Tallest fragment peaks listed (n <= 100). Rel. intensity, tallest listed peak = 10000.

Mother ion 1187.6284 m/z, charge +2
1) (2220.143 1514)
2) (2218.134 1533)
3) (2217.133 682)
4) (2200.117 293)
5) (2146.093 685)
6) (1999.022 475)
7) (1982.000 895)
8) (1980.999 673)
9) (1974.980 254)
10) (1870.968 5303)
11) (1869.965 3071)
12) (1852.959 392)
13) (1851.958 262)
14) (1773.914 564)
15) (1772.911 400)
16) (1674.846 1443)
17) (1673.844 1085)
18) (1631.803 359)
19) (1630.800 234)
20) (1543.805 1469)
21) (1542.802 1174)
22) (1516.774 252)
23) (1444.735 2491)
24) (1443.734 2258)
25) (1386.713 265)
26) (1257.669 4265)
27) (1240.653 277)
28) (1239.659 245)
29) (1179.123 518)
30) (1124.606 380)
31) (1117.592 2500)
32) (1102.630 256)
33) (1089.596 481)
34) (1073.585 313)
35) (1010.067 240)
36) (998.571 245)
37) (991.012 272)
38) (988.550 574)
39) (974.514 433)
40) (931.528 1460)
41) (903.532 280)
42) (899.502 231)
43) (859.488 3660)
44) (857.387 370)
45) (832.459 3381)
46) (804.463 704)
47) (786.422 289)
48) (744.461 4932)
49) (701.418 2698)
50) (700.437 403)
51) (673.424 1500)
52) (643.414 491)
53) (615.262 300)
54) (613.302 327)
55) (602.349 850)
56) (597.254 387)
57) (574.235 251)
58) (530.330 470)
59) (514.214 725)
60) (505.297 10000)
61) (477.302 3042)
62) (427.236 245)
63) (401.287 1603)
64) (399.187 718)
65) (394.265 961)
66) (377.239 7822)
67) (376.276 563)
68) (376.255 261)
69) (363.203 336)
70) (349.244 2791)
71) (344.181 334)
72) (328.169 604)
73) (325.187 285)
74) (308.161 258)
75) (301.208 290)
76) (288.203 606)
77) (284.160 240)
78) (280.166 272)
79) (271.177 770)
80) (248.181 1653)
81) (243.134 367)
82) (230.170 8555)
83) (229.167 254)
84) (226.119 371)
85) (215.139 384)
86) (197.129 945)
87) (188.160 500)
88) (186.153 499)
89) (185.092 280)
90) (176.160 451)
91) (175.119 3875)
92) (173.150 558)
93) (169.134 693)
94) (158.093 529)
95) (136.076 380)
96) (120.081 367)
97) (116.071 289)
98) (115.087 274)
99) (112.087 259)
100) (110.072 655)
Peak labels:
175.119 y1
288.203 y2
401.287 y3
530.330 y4
643.414 y5
744.461 y6
859.488 y7
974.514 y8
1073.585 y9
1257.669 y11
1386.713 y12
1443.734 y13
1542.802 y14
1673.844 y15
1772.911 y16
1869.965 y17
377.239 b1
505.297 b2
602.349 b3
701.418 b4
832.459 b5
931.528 b6
988.550 b7
1117.592 b8
1630.800 b13
158.093 y1-17
271.177 y2-17
1239.659 y11-18
1240.653 y11-17
1851.958 y17-18
1980.999 y18-17
349.244 a1
477.302 a2
673.424 a4
804.463 a5
903.532 a6
1089.596 a8
1179.123 parent-17(2+)
169.134 int. PV-28
185.092 int. PS
197.129 int. PV
215.139 int. TI
226.119 int. QP
243.134 int. IE
284.160 int. PSV
325.187 int. QPV
328.169 int. PVM
344.181 int. TIE
399.187 int. PSVD
427.236 int. PVMV
514.214 int. PSVDD
613.302 int. PVMVGE
615.262 int. PSVDDT
112.087 imm(R-17)
120.081 imm(F)
230.170 cleaved tag
1444.735 y13 iso1
1543.805 y14 iso1
1631.803 b13 iso1
1674.846 y15 iso1
1773.914 y16 iso1
1852.959 y17-18 iso1
1870.968 y17 iso1
1982.000 y18-17 iso1
Candidate sequences:
#1 [+229.1629]-FQPVMVGEPSVDDTIEILR (99%)
Chemical formula: C103[13C]4H173N24[15N]O33S
Calculated monoisotopic mass: 2373.2453 Da
Precursor error: -1.3 ppm
Intensity explained: 85%
Backbone bonds with an ion: 17 of 18
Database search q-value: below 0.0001
Precursor neutral mass: 2373.242 Da

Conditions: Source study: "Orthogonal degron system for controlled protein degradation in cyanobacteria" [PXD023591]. The sample under study is from Synechococcus elongatus PCC 7942 = FACHB-805. Recorded for this sample: strain: PCC 7942; method: TMT labelling, nanoLC-MS/MS Q Exactive HF-X, HCD DDA; mixed conditions: uninduced, 2 h induced, 4 h induced degron system (3 replicates each). The protein sample was treated with trypsin for digestion.